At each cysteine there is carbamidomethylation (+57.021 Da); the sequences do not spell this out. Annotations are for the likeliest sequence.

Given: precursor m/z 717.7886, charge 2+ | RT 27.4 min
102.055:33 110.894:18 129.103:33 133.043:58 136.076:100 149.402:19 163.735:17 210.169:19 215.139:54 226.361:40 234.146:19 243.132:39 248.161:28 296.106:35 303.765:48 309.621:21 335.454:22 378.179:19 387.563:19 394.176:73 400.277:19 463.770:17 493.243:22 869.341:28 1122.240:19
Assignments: 234.15 = y2 +SK | 394.18 = y3 +C | 493.24 = y4 +V | 869.34 = y7 +ECS | 243.13 = b2 +LE | 129.10 = y1-H2O | 215.14 = a2 | 102.06 = E immonium | 133.04 = C(cam) immonium | 136.08 = Y immonium
Top hit: LECYECSVCSK [firm, 99%]
Modified residues: only the fixed ones
Formula: C57H91N15O22S3
Matched intensity: 56%
Bond coverage: 5 of 10
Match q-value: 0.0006

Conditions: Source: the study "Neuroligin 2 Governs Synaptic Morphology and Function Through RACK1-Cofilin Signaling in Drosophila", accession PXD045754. Sample from Drosophila melanogaster. The sample: extract: affinity pull-down. Proteins were digested with trypsin. MS instrument: Q Exactive | fragmentation: HCD.